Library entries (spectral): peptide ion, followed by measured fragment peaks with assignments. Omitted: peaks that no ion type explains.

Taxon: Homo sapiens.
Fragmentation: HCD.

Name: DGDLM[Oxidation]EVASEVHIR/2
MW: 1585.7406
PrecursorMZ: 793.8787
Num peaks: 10
110.072 7 Imm-H
175.119 41 y1
288.082 35 b3
425.261 16 y3
524.327 15 y4
650.339 11 y11(2+)
740.398 18 y6
811.441 100 y7
910.509 33 y8
1039.548 29 y9
How sure: confident, 99%

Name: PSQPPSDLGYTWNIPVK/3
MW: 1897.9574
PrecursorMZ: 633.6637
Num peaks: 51
129.103 7 y1-18
130.087 9 y1-17
136.076 84 Imm-Y
147.114 23 y1
157.098 4 a2
159.092 19 Imm-W
167.082 4 b2-18
169.134 15 internal PV-28
185.093 4 b2
197.130 10 internal PV
237.125 5 internal YT-28
246.182 8 y2
260.141 6 internal TW-28
265.120 4 internal YT
282.146 6 internal PPS
288.135 13 internal TW
295.141 21 b3-18
300.121 10 internal PSD
301.130 9 internal WN
313.152 16 b3
322.142 4 internal GYT
325.226 4 y3-18
343.236 100 y3
370.212 4 y6-17(2+)
397.174 50 internal PPSD
402.180 12 internal TWN
410.206 14 b4
429.251 6 y7(2+)
456.321 12 y4
510.258 9 internal PPSDL
515.265 4 internal TWNI
530.289 6 y9-18(2+)
567.281 7 internal PPSDLG
570.364 26 y5
691.306 7 b7-18
692.299 4 b7-17
709.317 57 b7
756.444 50 y6
784.912 14 y14-18(2+)
785.415 16 y14-18(2+) isotope
822.406 10 b8
857.492 53 y7
861.411 16 b9-18
879.425 39 b9
1020.559 11 y8
1024.476 4 b10-18
1042.484 7 b10
1059.567 6 y9-18
1077.579 23 y9
1125.532 4 b11-18
1143.536 5 b11
How sure: confident, 99%